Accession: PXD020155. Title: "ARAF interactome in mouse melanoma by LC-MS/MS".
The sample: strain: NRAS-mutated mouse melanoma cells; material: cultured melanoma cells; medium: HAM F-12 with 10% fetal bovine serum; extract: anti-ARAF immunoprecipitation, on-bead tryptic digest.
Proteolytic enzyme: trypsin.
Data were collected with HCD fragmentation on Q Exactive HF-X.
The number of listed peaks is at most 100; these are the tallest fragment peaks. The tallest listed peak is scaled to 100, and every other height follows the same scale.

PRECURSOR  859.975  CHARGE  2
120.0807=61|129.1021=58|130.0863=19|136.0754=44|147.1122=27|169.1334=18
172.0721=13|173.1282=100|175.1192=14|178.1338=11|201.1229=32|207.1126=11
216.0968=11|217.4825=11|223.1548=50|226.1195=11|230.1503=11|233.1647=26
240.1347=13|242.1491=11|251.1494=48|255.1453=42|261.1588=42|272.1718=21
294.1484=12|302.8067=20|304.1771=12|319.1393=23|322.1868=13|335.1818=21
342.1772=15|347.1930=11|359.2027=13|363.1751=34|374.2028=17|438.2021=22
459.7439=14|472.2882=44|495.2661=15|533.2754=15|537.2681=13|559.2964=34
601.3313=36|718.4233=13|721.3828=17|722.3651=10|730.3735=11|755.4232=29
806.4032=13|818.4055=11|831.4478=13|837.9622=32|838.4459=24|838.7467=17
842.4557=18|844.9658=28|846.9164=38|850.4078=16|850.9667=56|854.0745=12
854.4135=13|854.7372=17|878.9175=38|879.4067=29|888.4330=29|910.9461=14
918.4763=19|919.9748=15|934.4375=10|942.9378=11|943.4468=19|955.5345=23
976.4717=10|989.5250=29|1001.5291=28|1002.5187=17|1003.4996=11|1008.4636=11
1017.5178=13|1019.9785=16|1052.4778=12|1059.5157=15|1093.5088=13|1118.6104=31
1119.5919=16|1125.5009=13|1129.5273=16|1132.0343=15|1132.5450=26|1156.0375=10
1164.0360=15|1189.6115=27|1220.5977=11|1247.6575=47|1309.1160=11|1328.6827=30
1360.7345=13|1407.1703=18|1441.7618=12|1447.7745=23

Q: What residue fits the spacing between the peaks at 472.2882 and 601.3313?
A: Gap: 129.0431 | Match: glutamate (E) | Residue mass: 129.0426

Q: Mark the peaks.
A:
y1 +R 175.12
y2 +P 272.17
y3 +S 359.20
y4 +I 472.29
y5 +E 601.33
y6 +E 730.37
y8 +GT 888.43
y9 +L 1001.53
b2 +LF 261.16
b6 718.42
b10 1118.61
b11 +E 1247.66
b12 +I 1360.73
b13 +S 1447.77
y2-NH3 255.15
y3-NH3 342.18
y12-NH3 1328.68
y13-NH3 1441.76
y13-NH3²⁺ 721.38
a2 233.16
prec-H2O²⁺ 850.97
imm F 120.08

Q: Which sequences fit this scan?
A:
* LFISTRLGTEEISPR (confidence 0.99)

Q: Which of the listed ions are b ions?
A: b2, b6, b10, b11, b12 and b13.

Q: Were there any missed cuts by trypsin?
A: The number of missed sites is 1: after R6.